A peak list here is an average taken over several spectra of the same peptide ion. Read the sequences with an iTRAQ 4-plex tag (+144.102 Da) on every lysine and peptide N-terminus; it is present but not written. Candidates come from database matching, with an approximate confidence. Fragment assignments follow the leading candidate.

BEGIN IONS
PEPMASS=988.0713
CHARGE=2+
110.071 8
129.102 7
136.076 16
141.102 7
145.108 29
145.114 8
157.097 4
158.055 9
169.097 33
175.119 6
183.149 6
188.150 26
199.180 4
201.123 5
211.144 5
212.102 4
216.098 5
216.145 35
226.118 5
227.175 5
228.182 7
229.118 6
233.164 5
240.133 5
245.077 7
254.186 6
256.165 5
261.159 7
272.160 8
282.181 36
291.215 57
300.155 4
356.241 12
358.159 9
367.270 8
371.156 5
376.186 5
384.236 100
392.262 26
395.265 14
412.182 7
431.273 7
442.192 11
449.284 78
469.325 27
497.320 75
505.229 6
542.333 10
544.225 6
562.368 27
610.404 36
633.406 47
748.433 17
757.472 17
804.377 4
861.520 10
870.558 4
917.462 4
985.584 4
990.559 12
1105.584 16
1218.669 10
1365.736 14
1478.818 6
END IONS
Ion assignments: 291.215 [y1 +K], 392.262 [y2 +T], 449.284 [y3 +G], 562.368 [y4 +I], 633.406 [y5 +A], 748.433 [y6 +D], 861.520 [y7 +L], 990.559 [y8 +E], 1105.584 [y9 +D], 1218.669 [y10 +I], 1365.736 [y11 +F], 1478.818 [y12 +I], 216.145 [b1 +A], 384.236 [b3 +PA], 497.320 [b4 +I], 610.404 [b5 +I], 757.472 [b6 +F], 870.558 [b7 +I], 985.584 [b8 +D], 431.273 [y3-18], 188.150 [a1], 356.241 [a3], 469.325 [a4], 141.102 [int PA-28], 169.097 [int PA], 199.180 [int II-28], 201.123 [int ID-28], 227.175 [int II], 229.118 [int ID], 233.164 [int IF-28], 245.077 [int DE], 261.159 [int IF], 272.160 [int IGT], 282.181 [int PAI], 300.155 [int LDA], 358.159 [int IDE], 376.186 [int FID], 395.265 [int PAII], 505.229 [int FIDE], 542.333 [int PAIIF], 145.108 [whole tag]
Leading candidate: APAIIFIDELDAIGTK - 99%
Mods: only the fixed ones | Monoisotopic mass: 1974.1281 Da | Intensity explained: 85% | Residues whose order the peaks leave open: P2-A3

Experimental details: This one is from Plasmodium falciparum. Fragmentation by HCD.